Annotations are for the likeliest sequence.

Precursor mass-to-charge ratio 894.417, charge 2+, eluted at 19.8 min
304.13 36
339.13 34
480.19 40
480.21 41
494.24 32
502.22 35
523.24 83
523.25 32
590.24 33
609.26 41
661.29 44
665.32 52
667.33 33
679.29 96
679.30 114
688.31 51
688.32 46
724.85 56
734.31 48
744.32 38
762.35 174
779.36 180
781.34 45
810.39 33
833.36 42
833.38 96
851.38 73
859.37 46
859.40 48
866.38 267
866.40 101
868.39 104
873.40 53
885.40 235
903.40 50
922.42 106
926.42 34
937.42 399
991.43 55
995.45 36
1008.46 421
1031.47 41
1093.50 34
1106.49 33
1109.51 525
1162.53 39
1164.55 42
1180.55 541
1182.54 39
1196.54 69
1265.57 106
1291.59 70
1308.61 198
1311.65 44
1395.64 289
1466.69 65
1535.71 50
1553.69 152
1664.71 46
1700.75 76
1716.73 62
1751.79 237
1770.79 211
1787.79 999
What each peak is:
523.24: y5
665.32: y7 +AA
779.36: y8 +N
866.40: y9 +S
937.42: y10 +A
1008.46: y11 +A
1109.51: y12 +T
1180.55: y13 +A
1308.61: y14 +Q
1395.64: y15 +S
1466.69: y16 +A
1553.69: y17 +S
480.21: b5
679.30: b7 +QA
851.38: b9 +TA
922.42: b10 +A
1265.57: b14
1162.53: y13-H2O
1291.59: y14-NH3
724.85: y16-H2O++
1535.71: y17-H2O
304.13: b3-H2O
590.24: b6-H2O
661.29: b7-H2O
762.35: b8-H2O
833.38: b9-H2O
991.43: b11-H2O
885.40: p-H2O++
1787.79: p
Best hit: AYSASQATAASNAASSSRS
Match confidence: firm
Theoretical neutral mass: 1786.8082 Da; Explained intensity: 71%; Cleavages seen: 12 of 18; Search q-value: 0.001; Precursor neutral mass: 1786.819 Da; Specificity: one end was not made by the enzyme; Order not shown by the fragments: A1-Y2, S15-S19

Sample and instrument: This sample is of Zeuxo ezoensis origin. Enzymatic digestion was performed using trypsin. The instrument in this experiment was timsTOF Pro.